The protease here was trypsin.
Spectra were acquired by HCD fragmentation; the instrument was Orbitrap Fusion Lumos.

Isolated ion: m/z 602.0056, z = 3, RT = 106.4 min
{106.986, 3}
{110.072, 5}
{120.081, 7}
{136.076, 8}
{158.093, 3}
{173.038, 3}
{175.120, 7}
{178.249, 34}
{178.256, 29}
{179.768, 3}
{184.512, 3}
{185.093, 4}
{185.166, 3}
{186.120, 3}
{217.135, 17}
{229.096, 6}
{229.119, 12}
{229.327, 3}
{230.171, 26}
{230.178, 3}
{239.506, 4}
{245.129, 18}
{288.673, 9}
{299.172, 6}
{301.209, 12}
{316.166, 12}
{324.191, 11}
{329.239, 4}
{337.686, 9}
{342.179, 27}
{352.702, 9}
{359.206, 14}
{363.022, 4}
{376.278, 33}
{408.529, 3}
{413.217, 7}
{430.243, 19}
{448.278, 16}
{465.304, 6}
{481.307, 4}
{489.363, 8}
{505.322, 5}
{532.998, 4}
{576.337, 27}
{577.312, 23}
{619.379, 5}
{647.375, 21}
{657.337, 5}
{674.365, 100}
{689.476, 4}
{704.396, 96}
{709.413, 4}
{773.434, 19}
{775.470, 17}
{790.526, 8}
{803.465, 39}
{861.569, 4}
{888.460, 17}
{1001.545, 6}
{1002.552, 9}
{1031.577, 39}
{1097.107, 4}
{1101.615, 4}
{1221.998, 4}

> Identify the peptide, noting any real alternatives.
(tmt)-AFQAGVIDVPFAPSR, secure

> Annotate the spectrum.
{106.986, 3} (unknown)
{110.072, 5} (unknown)
{120.081, 7} (Imm-F)
{136.076, 8} (unknown)
{158.093, 3} (y1-NH3)
{173.038, 3} (unknown)
{175.120, 7} (y1)
{178.249, 34} (unknown)
{178.256, 29} (unknown)
{179.768, 3} (unknown)
{184.512, 3} (unknown)
{185.093, 4} (int PS)
{185.166, 3} (unknown)
{186.120, 3} (unknown)
{217.135, 17} (int PF-CO)
{229.096, 6} (unknown)
{229.119, 12} (int ID)
{229.327, 3} (unknown)
{230.171, 26} (cleaved tag)
{230.178, 3} (unknown)
{239.506, 4} (unknown)
{245.129, 18} (int PF)
{288.673, 9} (unknown)
{299.172, 6} (unknown)
{301.209, 12} (b1)
{316.166, 12} (int PFA)
{324.191, 11} (unknown)
{329.239, 4} (unknown)
{337.686, 9} (y6(2+))
{342.179, 27} (y3-NH3)
{352.702, 9} (unknown)
{359.206, 14} (y3)
{363.022, 4} (unknown)
{376.278, 33} (unknown)
{408.529, 3} (unknown)
{413.217, 7} (y4-NH3)
{430.243, 19} (y4)
{448.278, 16} (b2)
{465.304, 6} (unknown)
{481.307, 4} (unknown)
{489.363, 8} (unknown)
{505.322, 5} (unknown)
{532.998, 4} (unknown)
{576.337, 27} (b3)
{577.312, 23} (y5)
{619.379, 5} (a4)
{647.375, 21} (b4)
{657.337, 5} (y6-NH3)
{674.365, 100} (y6)
{689.476, 4} (unknown)
{704.396, 96} (b5)
{709.413, 4} (unknown)
{773.434, 19} (y7)
{775.470, 17} (a6)
{790.526, 8} (unknown)
{803.465, 39} (b6)
{861.569, 4} (unknown)
{888.460, 17} (y8)
{1001.545, 6} (y9)
{1002.552, 9} (unknown)
{1031.577, 39} (b8)
{1097.107, 4} (unknown)
{1101.615, 4} (unknown)
{1221.998, 4} (unknown)